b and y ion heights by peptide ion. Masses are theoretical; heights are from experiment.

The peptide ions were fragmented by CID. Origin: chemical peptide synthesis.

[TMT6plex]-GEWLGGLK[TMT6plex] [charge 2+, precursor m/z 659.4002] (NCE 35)
287.1917 0.100 = b1
376.2757 0.330 = y1
416.2343 0.530 = b2
489.3598 0.090 = y2
546.3813 0.180 = y3
602.3136 0.410 = b3
603.4027 1.000 = y4
715.3976 0.460 = b4
716.4868 0.690 = y5
772.4191 0.160 = b5
829.4406 0.170 = b6
902.5661 0.430 = y6
942.5247 0.190 = b7
1031.6086 0.060 = y7

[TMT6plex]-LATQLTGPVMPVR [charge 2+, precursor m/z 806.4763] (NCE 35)
343.2543 0.530 = b1
371.2401 0.230 = y3
414.2914 0.470 = b2
485.2811 0.080 = y9²⁺
502.2806 0.150 = y4
515.3391 0.280 = b3
599.8343 0.080 = y11²⁺
601.3490 0.020 = y5
643.3976 0.700 = b4
698.4018 0.330 = y6
755.4233 0.760 = y7
756.4817 0.910 = b5
856.4709 0.920 = y8
857.5294 0.830 = b6
914.5508 0.430 = b7
969.5550 0.610 = y9
1011.6036 0.030 = b8
1097.6135 0.440 = y10
1110.6720 0.460 = b9
1198.6613 0.720 = y11
1241.7125 0.490 = b10
1269.6984 1.000 = y12
1338.7653 0.020 = b11
1437.8337 0.200 = b12

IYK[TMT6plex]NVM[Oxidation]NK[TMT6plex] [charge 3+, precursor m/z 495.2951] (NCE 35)
277.1547 0.040 = b2
317.7099 0.020 = b3²⁺
319.1807 0.230 = y3²⁺
368.7149 0.170 = y4²⁺
374.7314 0.120 = b4²⁺
376.2757 0.180 = y1
424.2656 0.330 = b5²⁺
425.7363 0.100 = y5²⁺
490.3187 0.340 = y2
554.8047 0.040 = b7²⁺
604.3653 0.420 = y6²⁺
634.4125 0.190 = b3
637.3541 1.000 = y3
685.8970 0.030 = y7²⁺
736.4225 0.040 = y4
748.4555 0.120 = b4
847.5239 0.060 = b5
850.4654 0.010 = y5

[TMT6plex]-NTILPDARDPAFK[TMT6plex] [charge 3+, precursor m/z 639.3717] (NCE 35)
344.2131 0.020 = b1
376.2757 0.030 = y1
445.2608 0.020 = b2
517.3032 1.000 = y7²⁺
523.3442 0.020 = y2
555.8271 0.030 = b8²⁺
558.3448 0.040 = b3
613.3406 0.230 = b9²⁺
623.3431 0.010 = y9²⁺
671.4290 0.100 = b4
679.8851 0.020 = y10²⁺
691.4340 0.190 = y4
736.4271 0.020 = y11²⁺
770.9197 0.020 = b12²⁺
786.9510 0.020 = y12²⁺
806.4610 0.030 = y5
883.5087 0.520 = b6

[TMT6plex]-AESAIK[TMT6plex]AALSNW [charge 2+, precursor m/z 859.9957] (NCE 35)
301.2073 0.020 = b1
430.2499 0.070 = b2
517.2819 0.040 = b3
529.8342 0.140 = b6²⁺
565.3527 0.170 = b7²⁺
566.3398 0.070 = y8²⁺
588.3190 0.110 = b4
600.8713 0.380 = b8²⁺
601.8584 0.140 = y9²⁺
657.4133 0.370 = b9²⁺
701.4031 0.400 = b5
709.8957 0.030 = y11²⁺
757.9507 1.000 = b11²⁺
1018.5883 0.100 = y7
1058.6610 0.070 = b6
1129.6981 0.050 = b7
1131.6724 0.050 = y8
1200.7352 0.040 = b8
1202.7095 0.030 = y9
1289.7415 0.070 = y10
1313.8193 0.030 = b9
1400.8513 0.020 = b10
1418.7841 0.030 = y11

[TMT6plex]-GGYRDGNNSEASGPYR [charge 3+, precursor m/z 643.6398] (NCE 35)
287.1917 0.034 = b1
290.1479 0.011 = y5²⁺
332.1924 0.092 = b4²⁺
338.1823 0.034 = y2
344.2131 0.057 = b2
389.7059 0.322 = b5²⁺
390.1878 0.103 = y7²⁺
418.2166 0.103 = b6²⁺
433.7038 0.011 = y8²⁺
435.2350 0.092 = y3
475.2381 0.207 = b7²⁺
492.2565 0.207 = y4
507.2765 0.172 = b3
532.2596 0.207 = b8²⁺
547.7467 0.011 = y10²⁺
575.7756 0.172 = b9²⁺
576.2574 0.138 = y11²⁺
579.2885 0.356 = y5
633.7709 0.264 = y12²⁺
650.3256 0.379 = y6
663.3776 0.023 = b4
675.8154 0.299 = b11²⁺
711.8215 0.046 = y13²⁺
719.3314 0.333 = b12²⁺
747.8422 1.000 = b13²⁺
778.4045 0.080 = b5
779.3682 0.253 = y7
793.3531 0.034 = y14²⁺
796.3685 0.161 = b14²⁺
821.8638 0.057 = y15²⁺
835.4260 0.023 = b6
866.4003 0.230 = y8
877.9002 0.494 = b15²⁺
949.4689 0.023 = b7
980.4432 0.080 = y9
1063.5118 0.011 = b8
1094.4861 0.023 = y10
1151.5076 0.184 = y11
1266.5345 0.034 = y12
1494.6771 0.011 = b13

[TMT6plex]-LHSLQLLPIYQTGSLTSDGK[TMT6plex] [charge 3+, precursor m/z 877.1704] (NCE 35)
284.1762 0.012 = b3²⁺
318.1817 0.024 = y4²⁺
340.7183 0.024 = b4²⁺
343.2543 0.096 = b1
376.2757 0.277 = y1
404.7476 0.265 = b5²⁺
433.2972 0.361 = y2
461.2896 0.217 = b6²⁺
480.3132 0.036 = b2
497.2744 0.048 = y8²⁺
517.8316 0.470 = b7²⁺
548.3242 0.277 = y3
566.3580 0.157 = b8²⁺
567.3452 0.060 = b3
611.8275 0.048 = y10²⁺
622.9000 0.289 = b9²⁺
635.3562 0.578 = y4
680.4293 0.120 = b4
693.3591 0.157 = y11²⁺
704.4317 0.157 = b10²⁺
736.4039 1.000 = y5
768.4610 0.506 = b11²⁺
798.4276 0.434 = y13²⁺
808.4879 0.060 = b5
818.9849 0.795 = b12²⁺
847.4955 0.506 = b13²⁺
849.4879 0.361 = y6
854.9696 0.650 = y14²⁺
891.0116 0.313 = b14²⁺
911.5116 0.048 = y15²⁺
921.5719 0.205 = b6
936.5200 0.205 = y7
947.5536 0.313 = b15²⁺
975.5409 0.108 = y16²⁺
993.5414 0.422 = y8
998.0775 0.434 = b16²⁺
1034.6560 0.879 = b7
1041.5935 0.217 = b17²⁺
1075.5990 0.024 = y18²⁺
1094.5891 0.289 = y9
1099.1069 0.530 = b18²⁺
1127.6177 0.337 = b19²⁺
1144.1284 0.108 = y19²⁺
1222.6477 0.157 = y10
1244.7928 0.108 = b9
1385.7109 0.108 = y11
1407.8561 0.060 = b10
1498.7950 0.024 = y12
1535.9147 0.036 = b11
1595.8478 0.289 = y13

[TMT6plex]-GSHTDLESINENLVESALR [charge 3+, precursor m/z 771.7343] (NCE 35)
288.2030 0.061 = y2
306.6688 0.030 = b4²⁺
359.2401 0.081 = y3
364.1823 0.313 = b5²⁺
374.2237 0.020 = b2
420.7243 0.242 = b6²⁺
446.2722 0.283 = y4
485.2456 0.727 = b7²⁺
511.2826 0.091 = b3
515.7800 0.020 = y9²⁺
528.7616 0.636 = b8²⁺
572.8015 0.061 = y10²⁺
575.3148 0.565 = y5
585.3036 0.121 = b9²⁺
612.3303 0.040 = b4
629.3435 0.051 = y11²⁺
642.3251 0.434 = b10²⁺
672.8595 0.040 = y12²⁺
674.3832 0.505 = y6
706.8464 0.505 = b11²⁺
727.3572 0.121 = b5
737.3808 0.051 = y13²⁺
763.8679 0.081 = b12²⁺
787.4672 0.192 = y7
793.9229 0.020 = y14²⁺
820.4099 1.000 = b13²⁺
840.4413 0.061 = b6
851.4363 0.010 = y15²⁺
869.9441 0.525 = b14²⁺
901.5101 0.364 = y8
934.4654 0.242 = b15²⁺
969.4839 0.182 = b7
970.4896 0.061 = y17²⁺
977.9814 0.101 = b16²⁺
1013.4999 0.162 = b17²⁺
1014.0056 0.040 = y18²⁺
1030.5527 0.222 = y9
1056.5159 0.061 = b8
1070.0420 0.162 = b18²⁺
1144.5957 0.565 = y10
1169.6000 0.071 = b9
1257.6797 0.081 = y11
1283.6429 0.020 = b10
1344.7118 0.101 = y12
1412.6855 0.010 = b11
1473.7544 0.020 = y13

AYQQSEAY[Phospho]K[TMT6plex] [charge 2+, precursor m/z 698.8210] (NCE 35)
235.1077 0.030 = b2
363.1663 0.130 = b3
376.2757 0.290 = y1
410.1962 0.020 = y4²⁺
453.7122 0.030 = y5²⁺
491.2249 0.150 = b4
517.7415 0.090 = y6²⁺
578.2569 0.190 = b5
581.7708 0.220 = y7²⁺
619.3054 0.430 = y2
663.3024 0.070 = y8²⁺
690.3425 1.000 = y3
707.2995 0.060 = b6
778.3366 0.140 = b7
819.3851 0.100 = y4
906.4171 0.570 = y5
1021.3663 0.140 = b8
1034.4757 0.030 = y6

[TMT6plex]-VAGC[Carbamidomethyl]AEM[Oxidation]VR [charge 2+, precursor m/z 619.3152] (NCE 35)
175.1190 0.060 = y1
274.1874 0.060 = y2
329.2386 0.810 = b1
391.1702 0.010 = y6²⁺
400.2757 0.420 = b2
419.6809 0.030 = y7²⁺
421.2228 0.330 = y3
457.2972 0.170 = b3
550.2654 0.080 = y4
621.3025 0.040 = y5
688.3650 0.300 = b5
781.3331 0.070 = y6
817.4075 1.000 = b6
838.3546 0.340 = y7
909.3917 0.760 = y8
964.4429 0.190 = b7
1063.5114 0.270 = b8

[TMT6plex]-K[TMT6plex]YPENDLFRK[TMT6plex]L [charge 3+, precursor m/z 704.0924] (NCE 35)
294.2177 0.010 = b1²⁺
375.7494 0.050 = b2²⁺
396.7683 0.090 = y4²⁺
453.3103 0.650 = y5²⁺
488.7970 0.050 = b4²⁺
489.3598 0.130 = y2
510.8238 0.030 = y6²⁺
545.8185 0.070 = b5²⁺
567.8453 0.350 = y7²⁺
587.4281 0.130 = b1
603.3320 0.260 = b6²⁺
632.3666 0.020 = y8²⁺
645.4609 0.070 = y3
659.8740 0.050 = b7²⁺
680.8929 0.140 = y9²⁺
733.4082 0.040 = b8²⁺
750.4915 0.120 = b2
762.4246 0.150 = y10²⁺
792.5293 0.020 = y4
811.4587 0.090 = b9²⁺
847.5442 0.020 = b3
905.6134 0.080 = y5
976.5868 1.000 = b4
1020.6403 0.010 = y6
1090.6298 0.020 = b5
1134.6832 0.020 = y7
1205.6566 0.280 = b6
1360.7786 0.030 = y9
1523.8419 0.010 = y10